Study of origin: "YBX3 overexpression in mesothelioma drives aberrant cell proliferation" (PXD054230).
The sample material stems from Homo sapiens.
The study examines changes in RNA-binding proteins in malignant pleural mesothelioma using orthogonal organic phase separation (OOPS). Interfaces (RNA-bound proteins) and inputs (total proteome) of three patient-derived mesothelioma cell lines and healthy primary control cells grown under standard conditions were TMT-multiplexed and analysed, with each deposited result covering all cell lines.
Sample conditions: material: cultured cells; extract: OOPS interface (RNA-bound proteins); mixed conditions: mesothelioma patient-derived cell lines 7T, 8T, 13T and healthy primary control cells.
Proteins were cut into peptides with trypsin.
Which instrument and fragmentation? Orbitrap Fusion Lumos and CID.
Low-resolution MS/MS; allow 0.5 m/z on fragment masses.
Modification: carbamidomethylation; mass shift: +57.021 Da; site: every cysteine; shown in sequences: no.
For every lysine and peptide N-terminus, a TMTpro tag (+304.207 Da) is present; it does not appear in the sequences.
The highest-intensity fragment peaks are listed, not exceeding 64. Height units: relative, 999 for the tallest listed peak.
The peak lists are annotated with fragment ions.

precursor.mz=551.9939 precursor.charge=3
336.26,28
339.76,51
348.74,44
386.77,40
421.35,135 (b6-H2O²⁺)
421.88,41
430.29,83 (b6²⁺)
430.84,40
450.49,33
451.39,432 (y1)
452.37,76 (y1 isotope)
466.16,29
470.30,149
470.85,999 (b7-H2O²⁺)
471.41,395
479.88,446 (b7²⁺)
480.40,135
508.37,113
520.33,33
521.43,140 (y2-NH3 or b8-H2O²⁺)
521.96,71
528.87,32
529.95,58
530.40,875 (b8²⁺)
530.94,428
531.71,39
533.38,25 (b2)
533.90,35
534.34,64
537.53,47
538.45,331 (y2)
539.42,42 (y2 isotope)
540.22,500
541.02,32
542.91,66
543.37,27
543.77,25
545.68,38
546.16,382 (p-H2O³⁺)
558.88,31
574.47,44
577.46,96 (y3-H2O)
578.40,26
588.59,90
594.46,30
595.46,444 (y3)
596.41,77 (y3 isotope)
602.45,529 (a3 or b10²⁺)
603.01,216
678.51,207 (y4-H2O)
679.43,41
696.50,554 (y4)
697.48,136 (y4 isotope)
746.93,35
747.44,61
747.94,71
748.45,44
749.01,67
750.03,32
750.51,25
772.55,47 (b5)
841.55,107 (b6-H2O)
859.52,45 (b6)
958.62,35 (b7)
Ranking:
1. LDPAASVTGSK [99%]
PTMs: only the fixed ones
Calculated mass: 1652.9594 Da
Precursor mass error: +0.3 ppm
Matched intensity: 65%
Backbone bonds with an ion: 7 of 10
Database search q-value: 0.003
Source protein: Proliferation marker protein Ki-67 (MKI67, P46013)
Organism: Homo sapiens
Precursor neutral mass: 1652.960 Da
Residues whose order the peaks leave open: L1-D2, P3-A5